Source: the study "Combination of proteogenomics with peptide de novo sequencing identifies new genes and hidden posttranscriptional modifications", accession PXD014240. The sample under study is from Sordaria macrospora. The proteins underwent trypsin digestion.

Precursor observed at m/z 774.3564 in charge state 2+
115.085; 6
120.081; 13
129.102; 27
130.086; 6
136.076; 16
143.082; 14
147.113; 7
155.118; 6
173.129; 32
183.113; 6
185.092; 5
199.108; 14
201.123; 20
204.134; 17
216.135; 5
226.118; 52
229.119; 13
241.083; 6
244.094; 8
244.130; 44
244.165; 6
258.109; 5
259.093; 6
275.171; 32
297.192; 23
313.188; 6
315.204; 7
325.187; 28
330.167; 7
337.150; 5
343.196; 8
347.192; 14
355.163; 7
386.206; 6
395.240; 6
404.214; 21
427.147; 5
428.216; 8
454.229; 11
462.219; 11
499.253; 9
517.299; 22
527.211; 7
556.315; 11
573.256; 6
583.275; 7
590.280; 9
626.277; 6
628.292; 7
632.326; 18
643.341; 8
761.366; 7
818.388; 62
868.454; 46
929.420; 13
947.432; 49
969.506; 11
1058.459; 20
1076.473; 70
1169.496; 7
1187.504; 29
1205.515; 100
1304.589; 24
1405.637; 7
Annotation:
- y1 +K, 147.11
- y2 +G, 204.13
- y3 +A, 275.17
- y4 +E, 404.21
- y5 +L, 517.30
- y6 +D, 632.33
- y7 +E, 761.37
- y8 +G, 818.39
- y9 +E, 947.43
- y10 +E, 1076.47
- y11 +E, 1205.52
- y12 +V, 1304.59
- y13 +T, 1405.64
- b2 +AA, 143.08
- b3 +T, 244.13
- b4 +V, 343.20
- y1-H2O, 129.10
- y1-NH3, 130.09
- y4-H2O, 386.21
- y9-H2O, 929.42
- y10-H2O, 1058.46
- y11-H2O, 1187.50
- b3-H2O, 226.12
- b4-H2O, 325.19
- b5-H2O, 454.23
- b6-H2O, 583.28
- a2, 115.09
- a3, 216.14
- a4, 315.20
- internal TV-CO, 173.13
- internal TV-H2O, 183.11
- internal TV, 201.12
- internal VE, 229.12
- internal EE-H2O, 241.08
- internal EAG, 258.11
- internal EE, 259.09
- internal TVE, 330.17
Likeliest peptide: AATVEEEGEDLEAGK
Confidence: near certain
Calculated monoisotopic mass: 1546.6999 Da; Backbone bonds with an ion: 13 of 14; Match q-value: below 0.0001; Protein match: Uncharacterized protein (SMACR_01642, A0A8S9A276); Position in protein: 284-298; Neutral mass: 1546.698 Da